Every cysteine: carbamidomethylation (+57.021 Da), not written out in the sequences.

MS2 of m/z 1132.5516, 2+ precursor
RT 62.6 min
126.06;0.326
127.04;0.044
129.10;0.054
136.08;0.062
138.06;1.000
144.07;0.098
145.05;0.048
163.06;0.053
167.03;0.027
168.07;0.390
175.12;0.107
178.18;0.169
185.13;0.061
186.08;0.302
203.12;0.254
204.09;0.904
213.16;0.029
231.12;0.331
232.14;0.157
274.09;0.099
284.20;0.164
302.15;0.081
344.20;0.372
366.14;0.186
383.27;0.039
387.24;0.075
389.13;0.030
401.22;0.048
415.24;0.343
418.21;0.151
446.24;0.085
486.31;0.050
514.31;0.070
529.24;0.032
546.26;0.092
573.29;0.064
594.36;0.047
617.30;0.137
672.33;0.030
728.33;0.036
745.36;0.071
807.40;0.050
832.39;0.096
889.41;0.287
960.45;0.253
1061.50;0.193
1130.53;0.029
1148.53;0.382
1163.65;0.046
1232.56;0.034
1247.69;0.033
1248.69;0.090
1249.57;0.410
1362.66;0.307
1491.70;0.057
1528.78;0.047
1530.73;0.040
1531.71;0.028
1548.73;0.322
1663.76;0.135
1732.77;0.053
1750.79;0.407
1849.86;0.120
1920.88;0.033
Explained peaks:
y1 175.12
internal-LA 185.13
a2 203.12
internal-VL 213.16
b2 231.12
y2 232.14
internal-VLA 284.20
b3 344.20
internal-VLAV 383.27
a4 387.24
internal-SDGE 389.13
b4 415.24
y4 418.21
a5 486.31
b5 514.31
y5-NH3 529.24
y5 546.26
y6 617.30
y7-NH3 728.33
y7 745.36
y8 832.39
y9 889.41
y10 960.45
y11 1061.50
y12-H2O 1130.53
y12 1148.53
y13-NH3 1232.56
y13 1249.57
y14 1362.66
y15 1491.70
y16-H2O 1530.73
y16-NH3 1531.71
y16 1548.73
y17 1663.76
y18-H2O 1732.77
y18 1750.79
y19 1849.86
y20 1920.88
ID: MVLAVSDGELTSTAGSQAQGEGR - 99%
Modifications: none | Molecular formula: C91H154N28O37S | Calculated mass: 2263.0750 Da | Error: +6.0 ppm | Explained intensity: 57% | Bonds covered: 20 of 22 | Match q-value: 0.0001 | Measured neutral mass: 2263.089 Da

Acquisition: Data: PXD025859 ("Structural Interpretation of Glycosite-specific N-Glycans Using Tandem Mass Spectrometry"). Sample conditions: organism: Mus musculus; material: brain; treatment: untreated; extract: MAX glycopeptide enrichment. Digestion was done with trypsin. The measurements used Orbitrap Fusion Lumos as the mass spectrometer and HCD for fragmentation.